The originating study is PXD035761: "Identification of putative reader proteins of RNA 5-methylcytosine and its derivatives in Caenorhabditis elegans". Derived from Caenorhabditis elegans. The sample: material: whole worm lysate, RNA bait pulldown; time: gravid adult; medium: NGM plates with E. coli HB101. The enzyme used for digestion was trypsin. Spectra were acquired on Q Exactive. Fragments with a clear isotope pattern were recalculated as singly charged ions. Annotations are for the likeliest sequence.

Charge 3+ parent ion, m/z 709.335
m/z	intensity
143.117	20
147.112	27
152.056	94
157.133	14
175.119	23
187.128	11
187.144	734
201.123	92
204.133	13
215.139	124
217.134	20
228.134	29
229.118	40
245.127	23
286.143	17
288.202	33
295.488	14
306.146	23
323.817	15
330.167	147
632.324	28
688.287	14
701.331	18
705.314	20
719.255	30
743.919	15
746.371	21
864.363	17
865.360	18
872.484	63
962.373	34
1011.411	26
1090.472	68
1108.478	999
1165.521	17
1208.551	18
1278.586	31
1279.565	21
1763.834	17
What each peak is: 1108.48 is y9 | 187.14 is a2 | 330.17 is b3 | 215.14 is b2 | 201.12 is int(LD-CO) | 1090.47 is y9-H2O | 229.12 is int(LD) | 1278.59 is y11 | 719.26 is int(PFDEDD) | 147.11 is y1 | 1011.41 is y8 | 306.15 is int(SFA) | 245.13 is int(PF) | 217.13 is int(PF-CO) | 865.36 is y7 13C | 864.36 is y7
What it could be:
* TLDIGNSFAVPFDEDDKDK (strong)
Theoretical neutral mass: 2124.9851 Da
Backbone bonds with an ion: 7 of 18
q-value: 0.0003
Protein: 26S proteasome non-ATPase regulatory subunit 7 (rpn-8, O61792)
Position in protein: 80-98